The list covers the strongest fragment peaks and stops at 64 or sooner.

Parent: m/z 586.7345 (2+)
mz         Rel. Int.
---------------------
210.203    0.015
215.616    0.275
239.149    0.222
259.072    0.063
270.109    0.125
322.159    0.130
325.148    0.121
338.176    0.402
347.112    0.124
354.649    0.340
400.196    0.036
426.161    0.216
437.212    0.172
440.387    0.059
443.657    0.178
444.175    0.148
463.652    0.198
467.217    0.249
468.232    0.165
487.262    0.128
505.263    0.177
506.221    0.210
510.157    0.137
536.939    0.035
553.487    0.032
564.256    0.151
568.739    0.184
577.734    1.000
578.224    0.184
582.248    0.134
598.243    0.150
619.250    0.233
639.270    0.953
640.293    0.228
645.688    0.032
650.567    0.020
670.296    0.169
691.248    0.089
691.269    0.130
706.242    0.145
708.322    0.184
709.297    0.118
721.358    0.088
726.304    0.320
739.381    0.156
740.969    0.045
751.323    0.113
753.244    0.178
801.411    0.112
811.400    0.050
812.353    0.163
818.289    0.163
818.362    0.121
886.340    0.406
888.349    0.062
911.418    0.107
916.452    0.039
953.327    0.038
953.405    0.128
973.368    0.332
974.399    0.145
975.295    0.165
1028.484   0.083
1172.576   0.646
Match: QASC[Carbamidomethyl]SGDEYR (prob. 0.99)
Chemical formula: C45H69N15O20S; Calculated mass: 1171.4564 Da; Intensity explained: 39%; Cleavages seen: 7 of 9; Source protein: Phosphoacetylglucosamine mutase (PGM3, O95394); Location: 197-206; Neutral mass: 1171.454 Da
Assigned peaks:
b3-NH3 270.109
y2 338.176
y6-H2O²⁺ 354.649
y3 467.217
parent-H2O²⁺ 577.734
parent-NH3²⁺ 578.224
y4 582.248
y5 639.270
b7 706.242
y6 726.304
y7 886.340
y8 973.368

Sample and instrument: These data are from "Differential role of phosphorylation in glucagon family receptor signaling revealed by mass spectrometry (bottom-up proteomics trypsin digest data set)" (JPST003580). Sample origin: Homo sapiens. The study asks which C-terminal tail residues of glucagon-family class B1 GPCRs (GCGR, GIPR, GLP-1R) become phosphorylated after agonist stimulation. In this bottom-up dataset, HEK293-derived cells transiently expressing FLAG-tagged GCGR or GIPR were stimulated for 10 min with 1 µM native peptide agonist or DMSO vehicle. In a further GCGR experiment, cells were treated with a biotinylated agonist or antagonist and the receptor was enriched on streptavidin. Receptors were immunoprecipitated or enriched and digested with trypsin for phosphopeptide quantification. Experimental condition: strain: FreeStyle 293-F; material: cells; treatment: glucagon (1-29); dose: 1 µM; time: 10 min. The sample was digested using trypsin.